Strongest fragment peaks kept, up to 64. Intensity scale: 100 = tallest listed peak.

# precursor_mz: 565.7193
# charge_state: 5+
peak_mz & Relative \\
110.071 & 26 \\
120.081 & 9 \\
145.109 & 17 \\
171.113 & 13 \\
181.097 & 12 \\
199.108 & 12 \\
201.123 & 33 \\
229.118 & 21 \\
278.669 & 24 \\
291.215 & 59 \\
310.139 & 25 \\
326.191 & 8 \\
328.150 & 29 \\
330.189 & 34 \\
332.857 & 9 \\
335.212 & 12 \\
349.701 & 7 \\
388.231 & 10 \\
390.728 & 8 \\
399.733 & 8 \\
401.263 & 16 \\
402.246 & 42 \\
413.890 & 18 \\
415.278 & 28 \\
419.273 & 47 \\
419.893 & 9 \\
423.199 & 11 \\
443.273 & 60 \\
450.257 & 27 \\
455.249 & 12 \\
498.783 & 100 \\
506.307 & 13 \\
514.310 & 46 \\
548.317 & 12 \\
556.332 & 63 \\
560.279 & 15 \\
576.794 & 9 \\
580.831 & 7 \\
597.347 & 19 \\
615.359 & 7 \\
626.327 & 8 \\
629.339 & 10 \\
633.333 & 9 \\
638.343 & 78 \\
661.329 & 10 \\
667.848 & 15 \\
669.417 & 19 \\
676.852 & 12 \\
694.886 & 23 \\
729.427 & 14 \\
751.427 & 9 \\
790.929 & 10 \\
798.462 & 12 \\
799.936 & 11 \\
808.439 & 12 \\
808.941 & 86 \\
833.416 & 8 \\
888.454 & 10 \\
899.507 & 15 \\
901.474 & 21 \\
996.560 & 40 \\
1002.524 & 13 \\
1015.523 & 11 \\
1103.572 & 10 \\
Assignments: 291.22 (y1 +K[iTRAQ4plex]) | 419.27 (y2 +Q) | 556.33 (y3 +H) | 278.67 (y3^2) | 669.42 (y4 +I) | 335.21 (y4^2) | 798.46 (y5 +E) | 399.73 (y5^2) | 899.51 (y6 +T) | 450.26 (y6^2) | 996.56 (y7 +P) | 498.78 (y7^2) | 332.86 (y7^3) | 548.32 (y8^2 +V) | 330.19 (b3 +[iTRAQ4plex]-AGG) | 443.27 (b4 +L) | 514.31 (b5 +A) | 615.36 (b6 +T) | 888.45 (b9 +TGD) | 580.83 (b10^2 +K[iTRAQ4plex]) | 638.34 (b11^2 +D) | 694.89 (b12^2 +I) | 751.43 (b13^2 +L) | 808.94 (b14^2 +D) | 401.26 (y2-H2O) | 402.25 (y2-NH3) | 390.73 (y5-H2O^2) | 597.35 (b6-H2O) | 629.34 (b11-H2O^2) | 799.94 (b14-H2O^2) | 415.28 (a4) | 171.11 (int GL) | 181.10 (int PT-H2O) | 199.11 (int PT) | 201.12 (int DI-CO) | 229.12 (int DI) | 310.14 (int PTE-H2O) | 328.15 (int PTE) | 388.23 (int DK[iTRAQ4plex]) | 560.28 (int GDK[iTRAQ4plex]D) | 110.07 (imm. H) | 145.11 (tag ion)
Match: [iTRAQ4plex]-AGGLATTGDK[iTRAQ4plex]DILDIVPTEIHQK[iTRAQ4plex]
Estimated confidence: confident
Modified residues: an iTRAQ 4-plex tag on the N-terminus, an iTRAQ 4-plex tag on K10 and an iTRAQ 4-plex tag on K23
Theoretical neutral mass: 2823.5707 Da
Cleavages seen: 18 of 22

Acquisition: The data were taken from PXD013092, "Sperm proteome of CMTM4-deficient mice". organism=Mus musculus. Sample conditions: material: sperm; itraq mix: Cmtm4 knockout and wild type. The digesting enzyme was trypsin. The instrument used was Q Exactive.